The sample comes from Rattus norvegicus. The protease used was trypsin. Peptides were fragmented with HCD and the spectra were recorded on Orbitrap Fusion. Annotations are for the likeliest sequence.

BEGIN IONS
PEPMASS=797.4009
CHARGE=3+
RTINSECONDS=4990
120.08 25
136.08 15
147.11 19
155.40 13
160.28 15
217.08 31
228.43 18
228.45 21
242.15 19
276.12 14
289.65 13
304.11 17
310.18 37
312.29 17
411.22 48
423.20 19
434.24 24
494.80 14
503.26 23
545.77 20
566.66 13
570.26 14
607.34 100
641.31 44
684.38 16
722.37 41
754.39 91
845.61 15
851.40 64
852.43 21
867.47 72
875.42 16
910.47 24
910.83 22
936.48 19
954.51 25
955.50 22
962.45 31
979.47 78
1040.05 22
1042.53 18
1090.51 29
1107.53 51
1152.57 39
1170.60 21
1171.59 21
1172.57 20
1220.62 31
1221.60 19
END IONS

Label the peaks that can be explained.
147.11 = y1 | 310.18 = y2 | 411.22 = y3 | 607.34 = y5 | 722.37 = y6 | 851.40 = y7 | 979.47 = y8 | 1107.53 = y9 | 1220.62 = y10 | 423.20 = b4 | 641.31 = b6 | 754.39 = b7 | 867.47 = b8 | 434.24 = b8^2 | 954.51 = b9 | 1170.60 = b11 | 962.45 = y8-NH3 | 1090.51 = y9-NH3 | 545.77 = y9-NH3^2 | 936.48 = b9-H2O | 1152.57 = b11-H2O | 217.08 = int SE | 242.15 = int IQ | 304.11 = int SSE | 120.08 = imm F | 136.08 = imm Y

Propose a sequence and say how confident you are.
GDHLFALLSSEIQQEDPVTYK [99%]